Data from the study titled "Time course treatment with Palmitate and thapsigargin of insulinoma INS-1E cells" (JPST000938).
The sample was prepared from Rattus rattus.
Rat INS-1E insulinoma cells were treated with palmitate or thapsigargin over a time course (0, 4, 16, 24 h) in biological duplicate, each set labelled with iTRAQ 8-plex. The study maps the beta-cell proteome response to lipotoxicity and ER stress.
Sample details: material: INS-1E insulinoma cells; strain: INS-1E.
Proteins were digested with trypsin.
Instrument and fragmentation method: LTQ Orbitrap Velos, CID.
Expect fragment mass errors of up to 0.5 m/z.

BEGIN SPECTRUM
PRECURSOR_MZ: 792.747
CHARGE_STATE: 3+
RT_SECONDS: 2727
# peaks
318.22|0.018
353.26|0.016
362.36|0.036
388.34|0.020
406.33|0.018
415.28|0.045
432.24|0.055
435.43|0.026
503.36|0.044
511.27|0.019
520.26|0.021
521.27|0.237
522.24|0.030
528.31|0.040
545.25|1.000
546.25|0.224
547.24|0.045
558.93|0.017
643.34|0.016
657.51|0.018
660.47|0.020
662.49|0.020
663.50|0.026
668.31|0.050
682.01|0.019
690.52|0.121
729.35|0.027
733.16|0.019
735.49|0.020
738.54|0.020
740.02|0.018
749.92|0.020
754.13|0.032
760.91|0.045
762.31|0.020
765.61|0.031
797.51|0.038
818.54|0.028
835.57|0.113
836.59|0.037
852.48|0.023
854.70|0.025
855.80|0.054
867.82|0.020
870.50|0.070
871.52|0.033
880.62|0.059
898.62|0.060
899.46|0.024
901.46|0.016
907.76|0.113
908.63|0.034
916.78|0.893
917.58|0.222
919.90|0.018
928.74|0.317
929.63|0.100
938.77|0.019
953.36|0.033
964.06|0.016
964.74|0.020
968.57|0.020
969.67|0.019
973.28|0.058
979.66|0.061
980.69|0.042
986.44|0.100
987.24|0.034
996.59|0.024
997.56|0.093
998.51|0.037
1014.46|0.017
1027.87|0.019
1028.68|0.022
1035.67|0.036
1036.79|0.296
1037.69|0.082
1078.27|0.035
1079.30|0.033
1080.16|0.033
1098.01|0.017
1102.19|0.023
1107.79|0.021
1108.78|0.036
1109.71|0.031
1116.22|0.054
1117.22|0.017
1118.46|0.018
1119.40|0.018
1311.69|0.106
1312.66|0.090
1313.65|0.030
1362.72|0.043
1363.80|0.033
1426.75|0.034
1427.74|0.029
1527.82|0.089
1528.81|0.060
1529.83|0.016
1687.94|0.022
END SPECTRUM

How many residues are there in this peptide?
It has 17 residues.

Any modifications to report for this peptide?
Yes, record an iTRAQ 8-plex tag on the N-terminus and carbamidomethylation on C16.

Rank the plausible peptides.
(itraq8)-TDFETVPQQRPIDLPC(cam)R (high, 99%)

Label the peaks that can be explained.
* 406.33 = b1
* 415.28 = y3-17
* 432.24 = y3
* 503.36 = b2-18
* 521.27 = b2
* 522.24 = b2 iso1
* 528.31 = y4-17
* 545.25 = y4
* 546.25 = y4 iso1
* 668.31 = b3
* 690.52 = y11^2
* 754.13 = b10^2
* 797.51 = b4
* 852.48 = y7-18
* 870.50 = y7
* 871.52 = y7 iso1
* 898.62 = b5
* 899.46 = b5 iso1
* 907.76 = b13-18^2
* 916.78 = b13^2
* 928.74 = y15^2
* 973.28 = b14^2
* 986.44 = y16^2
* 997.56 = b6
* 998.51 = b6 iso1
* 1362.72 = y11-17
* 1363.80 = y11-17 iso1

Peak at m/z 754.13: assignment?
m/z: 754.13 | Ion: b10^2 | Description: the first 10 residues (TDFETVPQQR), charge 2+

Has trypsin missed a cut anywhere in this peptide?
There are none.

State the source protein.
Protein FAM221A (Fam221a, Q4V8D7, Rattus norvegicus), residues 86 to 102.

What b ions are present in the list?
b1, b2, b3, b4, b5, b6, b10, b13 and b14.